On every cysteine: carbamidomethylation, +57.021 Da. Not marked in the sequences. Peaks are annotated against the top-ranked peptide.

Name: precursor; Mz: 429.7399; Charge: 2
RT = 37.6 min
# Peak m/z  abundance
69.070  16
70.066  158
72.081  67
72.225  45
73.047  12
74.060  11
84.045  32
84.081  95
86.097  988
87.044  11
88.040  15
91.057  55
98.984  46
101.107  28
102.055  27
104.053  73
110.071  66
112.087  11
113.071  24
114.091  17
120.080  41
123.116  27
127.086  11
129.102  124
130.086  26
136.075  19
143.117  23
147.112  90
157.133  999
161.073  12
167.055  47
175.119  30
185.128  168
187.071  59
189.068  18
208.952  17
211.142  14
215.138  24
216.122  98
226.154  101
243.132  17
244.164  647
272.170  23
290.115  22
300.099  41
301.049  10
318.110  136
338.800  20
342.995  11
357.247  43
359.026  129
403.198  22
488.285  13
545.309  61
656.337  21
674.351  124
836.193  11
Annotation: 147.112 = y1; 244.164 = y2; 357.247 = y3; 488.285 = y4; 545.309 = y5; 674.351 = y6; 185.128 = b2; 129.102 = y1-18; 130.086 = y1-17; 226.154 = y2-18; 656.337 = y6-18; 157.133 = a2; 161.073 = int. GM-28; 187.071 = int. EG; 189.068 = int. GM; 211.142 = int. LP; 215.138 = int. IE-28; 243.132 = int. IE; 300.099 = int. EGM-18; 318.110 = int. EGM; 70.066 = Imm-P; 84.045 = Imm-E-18; 84.081 = Imm-K-17; 86.097 = Imm-L/I; 101.107 = Imm-K; 102.055 = Imm-E; 104.053 = Imm-M
Top hit: AIEGMLPK (confident)
Chemical formula: C38H67N9O11S
Intensity explained: 81%
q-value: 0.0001
Protein's organism: Nitrospira moscoviensis
Precursor neutral mass: 857.465 Da
Residues the ladder does not order: A1-I2

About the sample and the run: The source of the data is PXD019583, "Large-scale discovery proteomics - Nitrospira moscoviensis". The sample derives from Nitrospira moscoviensis. Recorded for this sample: run type: fraction series; strain: M-1; genome: NZ_CP011801.1; material: cells; medium: NOB mineral salts medium with nitrite; setting: membrane bioreactor, steady state; extract: soluble protein fraction, high pH reversed-phase fractionated; fraction: high pH fraction 4. Enzyme used for proteolysis: trypsin. MS used: Q Exactive.